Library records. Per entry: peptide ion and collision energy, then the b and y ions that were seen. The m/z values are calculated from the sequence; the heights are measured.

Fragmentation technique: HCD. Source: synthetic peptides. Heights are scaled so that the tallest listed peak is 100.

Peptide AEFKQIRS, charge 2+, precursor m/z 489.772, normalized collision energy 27
907.500;2% y7
778.457;51% y6
717.393;2% b6
631.389;34% y5
604.309;4% b5
503.294;56% y4
454.253;13% y7^2+
437.251;15% b7^2+
389.732;100% y6^2+
375.235;14% y3
348.155;5% b3
316.198;12% y5^2+
262.151;8% y2
201.087;30% b2

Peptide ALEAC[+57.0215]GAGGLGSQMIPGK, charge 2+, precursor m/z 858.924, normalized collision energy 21
1416.661;34% b15
1403.677;2% y15
1332.640;6% y14
1303.577;5% b14
1172.609;8% y13
1115.588;2% y12
1044.551;9% y11
987.529;4% y10
930.508;2% y9
900.424;4% b10
817.424;6% y8
787.340;2% b9
766.863;2% y16^2+
730.319;2% b8
702.342;5% y15^2+
673.297;3% b7
602.260;2% b6
545.239;4% b5
414.271;5% y4
385.208;3% b4
314.171;3% b3
301.187;100% y3
204.134;2% y2
185.128;3% b2
147.113;1% y1

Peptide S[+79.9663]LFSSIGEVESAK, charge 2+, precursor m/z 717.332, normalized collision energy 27
1153.573;26% y11
1006.505;100% y10
919.473;44% y9
832.441;29% y8
719.357;68% y7
662.336;7% y6
577.290;10% y11^2+
533.293;9% y5
515.190;4% b4
434.225;8% y4
428.158;35% b3
305.182;8% y3
281.090;14% b2
218.150;2% y2
147.113;5% y1

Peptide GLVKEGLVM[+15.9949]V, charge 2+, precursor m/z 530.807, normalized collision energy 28
943.528;16% b9
890.502;27% y8
796.493;100% b8
791.433;31% y7
697.424;50% b7
584.340;5% b6
527.319;40% b5
472.268;12% b9^2+
364.190;10% y3
270.181;12% b3
265.122;83% y2
171.113;24% b2
118.086;13% y1

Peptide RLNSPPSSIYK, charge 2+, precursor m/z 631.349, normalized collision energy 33
1115.584;25% b10
1105.589;2% y10
952.521;83% b9
878.462;2% y8
839.437;100% b8
791.430;10% y7
752.405;16% b7
694.377;4% y6
597.324;1% y5
568.320;5% b5
510.292;4% y4
476.764;2% b9^2+
471.267;28% b4
423.260;5% y3
420.222;2% b8^2+
384.235;5% b3
376.706;3% b7^2+
333.190;7% b6^2+
310.176;91% y2
284.664;12% b5^2+
270.192;2% b2
147.113;57% y1

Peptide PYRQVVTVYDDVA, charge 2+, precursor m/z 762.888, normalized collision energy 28
1336.653;23% b11
1264.653;1% y11
1221.626;5% b10
1106.599;8% b9
943.536;35% b8
844.468;15% b7
782.357;1% y7
743.420;25% b6
718.364;6% b12^2+
668.830;100% b11^2+
644.352;8% b5
611.317;14% b10^2+
582.241;4% y5
553.803;5% b9^2+
545.283;2% b4
472.272;12% b8^2+
422.737;10% b7^2+
419.177;1% y4
417.224;2% b3
372.214;2% b6^2+
261.123;1% b2
189.123;7% y2

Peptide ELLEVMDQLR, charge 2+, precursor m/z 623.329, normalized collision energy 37
1116.608;1% y9
1003.524;54% y8
890.440;83% y7
761.397;100% y6
662.329;93% y5
531.289;35% y4
485.261;4% b4
416.262;73% y3
356.218;10% b3
288.203;9% y2
243.134;99% b2
175.119;33% y1

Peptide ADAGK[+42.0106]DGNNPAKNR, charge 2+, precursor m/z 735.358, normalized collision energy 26
1053.460;2% b11
985.481;21% y9
885.370;6% b9
870.454;27% y8
771.327;2% b8
699.840;7% y13^2+
699.390;6% y6
642.326;100% y12^2+
606.808;14% y11^2+
600.262;18% b6
585.347;19% y5
578.297;8% y10^2+
485.235;6% b5
435.731;2% y8^2+
417.257;6% y3
289.162;11% y2
187.071;2% b2
175.119;5% y1

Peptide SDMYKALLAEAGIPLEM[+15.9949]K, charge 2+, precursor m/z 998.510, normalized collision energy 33
1499.850;4% y14
1371.755;11% y13
1363.693;9% b13
1300.718;7% y12
1250.609;9% b12
1187.634;6% y11
1074.550;15% y10
1003.513;7% y9
993.507;9% b9
922.470;19% b8
874.470;6% y8
809.386;23% b7
803.433;4% y7
746.412;5% y6
696.302;30% b6
633.328;100% y5
625.265;5% b5
536.275;6% y4
497.170;12% b4
423.191;5% y3
334.107;32% b3
294.148;18% y2
203.066;4% b2
147.113;5% y1

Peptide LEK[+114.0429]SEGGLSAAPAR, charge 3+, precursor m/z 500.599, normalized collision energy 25
1015.517;4% y11
928.473;20% b8
815.389;37% b7
799.442;3% y9
758.368;3% b6
701.346;5% b5
629.331;15% y12^2+
572.304;100% b4
508.256;13% b9^2+
485.272;69% b3
464.740;8% b8^2+
414.246;68% y4
343.209;53% y3
286.656;15% b4^2+
243.134;14% b2
207.627;5% y4^2+
175.119;6% y1
172.108;7% y3^2+

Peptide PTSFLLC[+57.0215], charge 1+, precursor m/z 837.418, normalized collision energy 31
659.376;15% b6
546.292;73% b5
433.208;100% b4
405.217;61% y3
292.133;35% y2
286.140;39% b3
199.108;27% b2
179.048;27% y1